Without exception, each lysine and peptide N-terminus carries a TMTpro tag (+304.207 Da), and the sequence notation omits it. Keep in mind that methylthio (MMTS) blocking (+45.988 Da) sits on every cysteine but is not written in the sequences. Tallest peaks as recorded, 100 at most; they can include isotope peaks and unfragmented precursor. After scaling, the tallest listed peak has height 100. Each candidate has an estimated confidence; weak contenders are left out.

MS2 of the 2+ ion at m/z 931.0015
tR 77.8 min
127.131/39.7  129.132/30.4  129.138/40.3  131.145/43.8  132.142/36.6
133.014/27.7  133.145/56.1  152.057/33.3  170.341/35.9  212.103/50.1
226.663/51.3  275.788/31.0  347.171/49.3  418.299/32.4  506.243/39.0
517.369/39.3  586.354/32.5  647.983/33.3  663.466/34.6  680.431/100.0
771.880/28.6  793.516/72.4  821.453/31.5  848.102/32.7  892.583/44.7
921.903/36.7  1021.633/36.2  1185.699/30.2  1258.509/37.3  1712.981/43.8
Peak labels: {"127.131": "tag reporter", "129.132": "tag reporter", "129.138": "tag reporter", "131.145": "tag reporter", "132.142": "tag reporter", "133.145": "tag reporter", "212.103": "int. PGG", "418.299": "b1", "517.369": "b2", "680.431": "b3", "793.516": "b4", "892.583": "b5", "1021.633": "b6"}
Call: LVYLVENPGGYVAY, probability 0.90
Precursor error: -5.9 ppm; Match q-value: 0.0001; From protein: Transferrin receptor protein 1 (TFRC, P02786); Position in protein: 209-222; Measured neutral mass: 1859.988 Da; Residues whose order the peaks leave open: N7-Y14

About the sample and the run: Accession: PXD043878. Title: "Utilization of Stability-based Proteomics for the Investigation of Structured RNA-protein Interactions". Derived from Homo sapiens. Sample details: strain: LNCaP; material: nuclear lysate. The protease here was trypsin. Run on Orbitrap Exploris 480, fragmented with HCD.